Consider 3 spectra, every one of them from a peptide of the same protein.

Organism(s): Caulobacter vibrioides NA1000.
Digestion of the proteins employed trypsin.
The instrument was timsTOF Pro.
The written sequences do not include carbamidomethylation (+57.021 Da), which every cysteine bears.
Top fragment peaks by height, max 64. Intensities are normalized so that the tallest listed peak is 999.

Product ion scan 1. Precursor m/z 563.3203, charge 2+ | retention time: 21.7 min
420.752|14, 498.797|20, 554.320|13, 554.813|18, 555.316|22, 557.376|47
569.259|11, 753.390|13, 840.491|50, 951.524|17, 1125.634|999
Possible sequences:
1) ERPADLAVVR	high
Peak annotations: [(420.75, "y8²⁺"), (498.80, "y9²⁺"), (554.32, "prec-H2O²⁺"), (554.81, "prec-NH3²⁺"), (555.32, "prec-NH3²⁺+i"), (557.38, "y5"), (569.26, "b5"), (753.39, "b7"), (840.49, "y8"), (951.52, "b9"), (1125.63, "prec")]

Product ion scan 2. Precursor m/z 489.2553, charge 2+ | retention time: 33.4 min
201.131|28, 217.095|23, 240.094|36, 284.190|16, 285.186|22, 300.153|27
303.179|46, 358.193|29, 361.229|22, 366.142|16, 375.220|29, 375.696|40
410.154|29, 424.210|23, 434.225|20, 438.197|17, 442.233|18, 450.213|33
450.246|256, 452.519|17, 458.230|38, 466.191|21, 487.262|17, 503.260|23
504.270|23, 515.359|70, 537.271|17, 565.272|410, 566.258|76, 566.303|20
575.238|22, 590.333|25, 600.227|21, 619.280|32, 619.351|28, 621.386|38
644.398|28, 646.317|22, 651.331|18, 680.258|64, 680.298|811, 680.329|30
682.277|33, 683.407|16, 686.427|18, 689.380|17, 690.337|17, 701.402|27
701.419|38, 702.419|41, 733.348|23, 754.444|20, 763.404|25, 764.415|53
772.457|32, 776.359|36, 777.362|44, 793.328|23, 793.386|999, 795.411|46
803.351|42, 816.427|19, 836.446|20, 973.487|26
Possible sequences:
1) ALLDDFQR	high
Peak annotations: [(303.18, "y2"), (450.25, "y3"), (565.27, "y4"), (680.30, "y5"), (776.36, "y6-NH3"), (793.39, "y6")]

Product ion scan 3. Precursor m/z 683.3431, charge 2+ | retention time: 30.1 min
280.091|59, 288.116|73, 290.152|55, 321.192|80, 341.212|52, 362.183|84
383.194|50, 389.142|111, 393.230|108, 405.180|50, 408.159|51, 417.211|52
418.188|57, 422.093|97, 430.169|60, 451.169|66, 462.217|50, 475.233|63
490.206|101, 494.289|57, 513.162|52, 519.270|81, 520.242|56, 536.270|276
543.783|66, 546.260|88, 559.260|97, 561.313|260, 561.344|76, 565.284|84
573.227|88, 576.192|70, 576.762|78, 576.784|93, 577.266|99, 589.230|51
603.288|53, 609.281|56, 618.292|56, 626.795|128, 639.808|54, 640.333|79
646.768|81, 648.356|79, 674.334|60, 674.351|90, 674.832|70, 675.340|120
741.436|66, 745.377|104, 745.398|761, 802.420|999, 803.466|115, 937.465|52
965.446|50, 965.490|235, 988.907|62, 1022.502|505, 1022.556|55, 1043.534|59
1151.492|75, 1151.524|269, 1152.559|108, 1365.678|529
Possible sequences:
1) LTEGYGPSPAAFR	high
Peak annotations: [(288.12, "int(TEG)"), (290.15, "int(AAF)"), (383.19, "b4-H2O"), (393.23, "y3"), (405.18, "int(YGPS)"), (546.26, "b5-H2O"), (561.31, "y5"), (603.29, "b6-H2O"), (618.29, "y12-NH3²⁺"), (626.80, "y12²⁺"), (648.36, "y6"), (674.33, "prec-H2O²⁺"), (674.83, "prec-NH3²⁺"), (745.40, "y7"), (802.42, "y8"), (965.49, "y9"), (1022.50, "y10"), (1365.68, "prec")]

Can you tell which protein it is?
Single-stranded-DNA-specific exonuclease RecJ (recJ, A0A0H3C6L4).

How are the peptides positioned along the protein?
ERPADLAVVR (28-37), LTEGYGPSPAAFR (137-149), ALLDDFQR (500-507).

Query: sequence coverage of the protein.
They cover 31 of 606 residues (5%).